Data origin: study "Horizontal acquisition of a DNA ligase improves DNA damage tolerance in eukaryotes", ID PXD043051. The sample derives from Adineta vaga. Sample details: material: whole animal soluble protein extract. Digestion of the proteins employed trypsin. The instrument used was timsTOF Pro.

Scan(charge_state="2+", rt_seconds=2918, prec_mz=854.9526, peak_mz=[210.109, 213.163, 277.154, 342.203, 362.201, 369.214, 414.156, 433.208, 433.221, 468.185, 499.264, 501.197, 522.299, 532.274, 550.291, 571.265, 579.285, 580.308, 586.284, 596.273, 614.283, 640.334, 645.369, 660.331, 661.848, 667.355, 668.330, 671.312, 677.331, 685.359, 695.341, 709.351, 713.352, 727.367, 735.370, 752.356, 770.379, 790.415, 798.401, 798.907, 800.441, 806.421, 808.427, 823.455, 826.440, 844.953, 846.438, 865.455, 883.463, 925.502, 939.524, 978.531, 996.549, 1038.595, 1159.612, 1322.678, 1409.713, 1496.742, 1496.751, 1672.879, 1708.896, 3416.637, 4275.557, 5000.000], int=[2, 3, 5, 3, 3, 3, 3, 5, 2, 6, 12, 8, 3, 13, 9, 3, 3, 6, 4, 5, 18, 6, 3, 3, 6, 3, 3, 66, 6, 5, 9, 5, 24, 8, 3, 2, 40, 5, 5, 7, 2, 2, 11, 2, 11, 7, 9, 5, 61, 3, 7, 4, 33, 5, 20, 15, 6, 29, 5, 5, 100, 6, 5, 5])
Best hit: LVSSYYIVLGEHGSGK
How sure: 99%
Lower-ranked matches: none
Modified residues: none
Calculated mass: 1707.8832 Da
Precursor error: +4.4 ppm
Intensity explained: 73%
Bond coverage: 10 of 15
Stretches of unproven order: E11-K16
Matched peaks: b(2) at 213.163, int. YI at 277.154, b(4)-H2O at 369.214, int. SSYY at 501.197, b(5)-H2O at 532.274, b(5) at 550.291, y(11)++ at 580.308, y(6)-H2O at 596.273, y(6) at 614.283, y(12)++ at 661.848, y(7) at 671.312, a(6) at 685.359, b(6)-H2O at 695.341, b(6) at 713.352, y(15)++ at 798.401, y(15)++ M+1 at 798.907, b(7)-H2O at 808.427, b(7) at 826.440, prec-NH3++ at 846.438, y(9)-H2O at 865.455, y(9) at 883.463, b(8) at 925.502, y(10)-H2O at 978.531, y(10) at 996.549, b(9) at 1038.595, y(11) at 1159.612, y(12) at 1322.678, y(13) at 1409.713, y(14) at 1496.742, prec at 1708.896